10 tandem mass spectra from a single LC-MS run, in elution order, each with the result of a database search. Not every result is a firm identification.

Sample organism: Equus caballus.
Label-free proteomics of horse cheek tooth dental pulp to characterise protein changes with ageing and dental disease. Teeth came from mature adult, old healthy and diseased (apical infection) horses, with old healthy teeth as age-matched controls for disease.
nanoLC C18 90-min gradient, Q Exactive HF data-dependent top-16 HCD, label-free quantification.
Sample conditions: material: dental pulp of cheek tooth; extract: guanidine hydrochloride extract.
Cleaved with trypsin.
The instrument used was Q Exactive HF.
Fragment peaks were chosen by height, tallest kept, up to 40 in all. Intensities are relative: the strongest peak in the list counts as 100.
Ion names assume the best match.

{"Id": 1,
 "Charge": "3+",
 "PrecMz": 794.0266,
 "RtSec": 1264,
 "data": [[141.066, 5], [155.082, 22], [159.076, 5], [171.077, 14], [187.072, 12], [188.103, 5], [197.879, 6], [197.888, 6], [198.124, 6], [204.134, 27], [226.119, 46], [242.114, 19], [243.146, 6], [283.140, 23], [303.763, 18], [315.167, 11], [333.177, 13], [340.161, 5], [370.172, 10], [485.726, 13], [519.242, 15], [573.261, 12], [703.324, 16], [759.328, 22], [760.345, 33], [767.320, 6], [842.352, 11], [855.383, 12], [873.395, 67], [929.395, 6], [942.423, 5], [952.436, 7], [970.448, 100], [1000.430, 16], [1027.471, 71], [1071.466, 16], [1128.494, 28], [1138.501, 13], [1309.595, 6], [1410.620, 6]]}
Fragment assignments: {"204.134": "y2", "333.177": "y3", "519.242": "y5", "703.324": "y7", "760.345": "y8", "873.395": "y9", "970.448": "y10", "485.726": "y10++", "1027.471": "y11", "1309.595": "y14", "187.072": "b2", "573.261": "b6", "759.328": "b8", "929.395": "b10", "1000.430": "b11", "1071.466": "b12", "1128.494": "b13", "1410.620": "b16", "315.167": "y3-H2O", "855.383": "y9-H2O", "952.436": "y10-H2O", "1138.501": "y12-NH3", "159.076": "a2", "155.082": "internal GP", "171.077": "internal P(ox)G", "198.124": "internal PQ-CO", "226.119": "internal PQ", "242.114": "internal P(ox)GA", "243.146": "internal NK", "283.140": "internal GPQ", "340.161": "internal GPQG", "370.172": "internal P(ox)GAAG"}
Candidate peptides:
1. GESGNKGEP(ox)GAAGPQGPP(ox)GPSGEEGK (fair)

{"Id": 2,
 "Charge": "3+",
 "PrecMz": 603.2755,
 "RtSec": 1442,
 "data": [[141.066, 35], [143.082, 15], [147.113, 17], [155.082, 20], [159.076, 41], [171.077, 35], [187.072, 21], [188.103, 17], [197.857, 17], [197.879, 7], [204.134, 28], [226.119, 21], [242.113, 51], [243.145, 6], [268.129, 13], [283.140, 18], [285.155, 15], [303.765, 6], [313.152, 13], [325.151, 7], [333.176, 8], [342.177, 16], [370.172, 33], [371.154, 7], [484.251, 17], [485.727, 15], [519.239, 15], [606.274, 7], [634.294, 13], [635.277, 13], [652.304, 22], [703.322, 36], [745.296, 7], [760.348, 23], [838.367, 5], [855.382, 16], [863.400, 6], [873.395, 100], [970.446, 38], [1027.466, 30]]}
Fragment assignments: {"147.113": "y1", "204.134": "y2", "333.176": "y3", "519.239": "y5", "606.274": "y6", "703.322": "y7", "760.348": "y8", "873.395": "y9", "970.446": "y10", "485.727": "y10++", "1027.466": "y11", "187.072": "b2", "838.367": "b10", "855.382": "y9-H2O", "635.277": "b8-H2O", "159.076": "a2", "143.082": "internal AA", "155.082": "internal GP", "171.077": "internal P(ox)G", "226.119": "internal PQ", "242.113": "internal P(ox)GA", "268.129": "internal GPP(ox)", "283.140": "internal GPQ", "313.152": "internal P(ox)GAA", "325.151": "internal GPP(ox)G", "370.172": "internal P(ox)GAAG", "371.154": "internal EP(ox)GA"}
Candidate peptides:
1. GEP(ox)GAAGPQGPP(ox)GPSGEEGK (fair)
2. GEPGAAGP(ox)QGPP(ox)GPSGEEGK (speculative)
Localization is not certain.

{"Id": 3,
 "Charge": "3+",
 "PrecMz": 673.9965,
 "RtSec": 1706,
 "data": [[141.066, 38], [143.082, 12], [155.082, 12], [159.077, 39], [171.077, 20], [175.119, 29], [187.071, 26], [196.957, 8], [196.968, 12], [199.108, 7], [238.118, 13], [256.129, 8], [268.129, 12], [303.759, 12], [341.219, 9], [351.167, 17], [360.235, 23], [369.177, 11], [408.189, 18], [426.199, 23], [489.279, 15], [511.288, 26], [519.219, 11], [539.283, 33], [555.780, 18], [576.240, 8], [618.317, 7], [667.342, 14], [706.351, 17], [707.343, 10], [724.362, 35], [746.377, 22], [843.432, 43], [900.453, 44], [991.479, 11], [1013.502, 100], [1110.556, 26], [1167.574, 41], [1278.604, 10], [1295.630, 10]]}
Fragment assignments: {"175.119": "y1", "360.235": "y3", "489.279": "y4", "618.317": "y5", "746.377": "y7", "843.432": "y8", "900.453": "y9", "1013.502": "y10", "1110.556": "y11", "555.780": "y11++", "1167.574": "y12", "1295.630": "y13", "187.071": "b2", "1278.604": "y13-NH3", "724.362": "y15-H2O++", "159.077": "a2", "143.082": "internal P(ox)G-CO", "155.082": "internal GP", "171.077": "internal P(ox)G", "199.108": "internal PT", "238.118": "internal GPT-H2O", "256.129": "internal GPT", "268.129": "internal P(ox)GP", "369.177": "internal P(ox)GPT", "426.199": "internal P(ox)GPTG", "539.283": "internal P(ox)GPTGI"}
Candidate peptides:
1. GEP(ox)GPTGIQGPP(ox)GPAGEEGKR (fair)

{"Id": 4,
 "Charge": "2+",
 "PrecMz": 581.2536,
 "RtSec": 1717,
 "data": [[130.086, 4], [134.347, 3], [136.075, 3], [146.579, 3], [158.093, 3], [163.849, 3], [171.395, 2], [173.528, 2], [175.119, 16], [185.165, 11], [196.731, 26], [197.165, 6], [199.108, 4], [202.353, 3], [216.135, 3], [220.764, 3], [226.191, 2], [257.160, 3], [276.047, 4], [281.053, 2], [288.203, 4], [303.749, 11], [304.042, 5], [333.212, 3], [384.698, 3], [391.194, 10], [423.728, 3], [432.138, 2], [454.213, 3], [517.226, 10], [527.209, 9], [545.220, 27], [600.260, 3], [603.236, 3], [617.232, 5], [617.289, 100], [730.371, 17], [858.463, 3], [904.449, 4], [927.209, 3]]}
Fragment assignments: {"175.119": "y1", "391.194": "y3", "617.289": "y5", "730.371": "y6", "858.463": "y7", "304.042": "b2", "432.138": "b3", "545.220": "b4", "158.093": "y1-NH3", "600.260": "y5-NH3", "527.209": "b4-H2O", "276.047": "a2", "517.226": "a4"}
Candidate peptides:
1. C(pyrocam)C(cam)KLPESER (good)

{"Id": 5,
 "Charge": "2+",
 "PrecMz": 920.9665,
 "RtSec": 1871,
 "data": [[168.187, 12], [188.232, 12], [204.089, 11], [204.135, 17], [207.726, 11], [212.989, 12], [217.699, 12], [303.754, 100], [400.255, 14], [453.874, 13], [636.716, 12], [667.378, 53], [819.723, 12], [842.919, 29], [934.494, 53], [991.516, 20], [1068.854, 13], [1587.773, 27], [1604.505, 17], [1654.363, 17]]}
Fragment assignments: {"204.135": "y2", "400.255": "y4", "667.378": "y7", "934.494": "y10", "991.516": "y11", "1587.773": "y18", "842.919": "y19++"}
Candidate peptides:
1. VGPP(ox)GPSGNAGPP(ox)GPP(ox)GPVGK (speculative)

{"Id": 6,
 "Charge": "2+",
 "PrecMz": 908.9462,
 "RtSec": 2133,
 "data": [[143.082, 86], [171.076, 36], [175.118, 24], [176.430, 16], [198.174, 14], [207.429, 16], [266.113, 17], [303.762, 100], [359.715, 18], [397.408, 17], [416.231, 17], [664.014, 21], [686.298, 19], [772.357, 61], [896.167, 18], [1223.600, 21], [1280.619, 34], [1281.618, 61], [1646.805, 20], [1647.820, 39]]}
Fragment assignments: {"175.118": "y1", "772.357": "y8", "1223.600": "y13", "1280.619": "y14", "1646.805": "y18", "171.076": "b2", "266.113": "b3-H2O", "143.082": "a2", "1647.820": "y18 iso1"}
Candidate peptides:
1. GP(ox)P(ox)GPVGPP(ox)GLAGPP(ox)GESGR (speculative)

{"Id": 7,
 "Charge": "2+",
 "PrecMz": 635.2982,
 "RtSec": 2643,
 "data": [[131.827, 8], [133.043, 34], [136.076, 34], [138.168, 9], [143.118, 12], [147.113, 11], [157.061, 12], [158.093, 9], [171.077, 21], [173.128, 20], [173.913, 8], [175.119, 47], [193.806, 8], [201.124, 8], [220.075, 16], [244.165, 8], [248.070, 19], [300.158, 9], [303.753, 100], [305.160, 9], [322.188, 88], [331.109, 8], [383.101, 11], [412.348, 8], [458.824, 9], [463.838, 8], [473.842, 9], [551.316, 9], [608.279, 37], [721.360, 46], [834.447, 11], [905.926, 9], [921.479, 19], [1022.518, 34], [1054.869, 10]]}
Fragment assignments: {"175.119": "y1", "322.188": "y2", "608.279": "y5", "721.360": "y6", "834.447": "y7", "921.479": "y8", "1022.518": "y9", "248.070": "b2", "158.093": "y1-NH3", "305.160": "y2-NH3", "331.109": "b3-H2O", "133.043": "a1", "220.075": "a2", "173.128": "internal SL-CO", "201.124": "internal SL"}
Candidate peptides:
1. C(cam)STSLLNGDFR (firm)

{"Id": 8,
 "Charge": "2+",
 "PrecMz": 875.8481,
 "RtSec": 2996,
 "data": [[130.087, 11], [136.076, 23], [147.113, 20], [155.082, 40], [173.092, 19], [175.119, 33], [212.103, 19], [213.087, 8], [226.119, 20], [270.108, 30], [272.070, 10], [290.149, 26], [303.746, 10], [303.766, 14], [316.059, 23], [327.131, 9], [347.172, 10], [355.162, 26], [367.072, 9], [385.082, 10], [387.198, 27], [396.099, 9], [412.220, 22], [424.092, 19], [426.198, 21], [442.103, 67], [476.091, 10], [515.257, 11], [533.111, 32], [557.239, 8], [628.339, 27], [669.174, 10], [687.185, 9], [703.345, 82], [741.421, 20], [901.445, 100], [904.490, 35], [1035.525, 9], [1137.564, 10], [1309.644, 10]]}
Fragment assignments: {"147.113": "y1", "703.345": "y6", "901.445": "y8", "316.059": "b3", "476.091": "b4", "533.111": "b5", "687.185": "b7", "130.087": "y1-NH3", "669.174": "b7-H2O", "212.103": "internal GPG", "355.162": "internal PQE", "426.198": "internal PQEA", "557.239": "internal PQEAM", "136.076": "imm(Y)"}
Candidate peptides:
1. C(pyrocam)GDC(cam)GPGYPTPQEAMK (tentative)

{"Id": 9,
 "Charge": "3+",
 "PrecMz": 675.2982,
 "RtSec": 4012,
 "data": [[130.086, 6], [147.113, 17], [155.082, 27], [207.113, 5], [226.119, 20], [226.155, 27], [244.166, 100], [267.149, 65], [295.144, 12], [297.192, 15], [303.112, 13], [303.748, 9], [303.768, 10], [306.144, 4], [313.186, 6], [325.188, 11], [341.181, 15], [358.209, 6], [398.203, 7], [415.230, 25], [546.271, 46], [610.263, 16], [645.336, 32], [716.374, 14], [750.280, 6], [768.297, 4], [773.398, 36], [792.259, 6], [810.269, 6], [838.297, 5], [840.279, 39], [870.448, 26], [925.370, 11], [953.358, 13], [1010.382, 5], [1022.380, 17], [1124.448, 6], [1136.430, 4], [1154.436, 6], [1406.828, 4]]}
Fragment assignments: {"147.113": "y1", "244.166": "y2", "358.209": "y3", "415.230": "y4", "546.271": "y5", "645.336": "y6", "716.374": "y7", "773.398": "y8", "870.448": "y9", "295.144": "b2", "840.279": "b7", "953.358": "b8", "1154.436": "b10", "130.086": "y1-NH3", "226.155": "y2-H2O", "341.181": "y3-NH3", "398.203": "y4-NH3", "1022.380": "b9-H2O", "1136.430": "b10-H2O", "267.149": "a2", "925.370": "a8", "155.082": "internal PG", "226.119": "internal PGA", "303.112": "internal MGN", "325.188": "internal PGAV"}
Candidate peptides:
1. FFDSFGDLSNPGAVMGNPK with an aluminium ion in place of three protons (+23.958 Da); the site is not settled (good)

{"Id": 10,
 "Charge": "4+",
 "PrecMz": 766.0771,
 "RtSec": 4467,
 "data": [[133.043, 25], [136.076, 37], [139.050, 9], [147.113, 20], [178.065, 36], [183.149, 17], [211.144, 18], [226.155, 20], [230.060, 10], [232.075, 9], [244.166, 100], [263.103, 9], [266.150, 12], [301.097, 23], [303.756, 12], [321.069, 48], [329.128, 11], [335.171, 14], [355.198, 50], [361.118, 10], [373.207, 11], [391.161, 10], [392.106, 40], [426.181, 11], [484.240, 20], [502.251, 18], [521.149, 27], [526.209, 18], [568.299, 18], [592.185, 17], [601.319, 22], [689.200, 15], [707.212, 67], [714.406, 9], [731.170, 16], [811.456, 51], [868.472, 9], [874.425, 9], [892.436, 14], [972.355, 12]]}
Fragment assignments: none
Candidate peptides: unidentified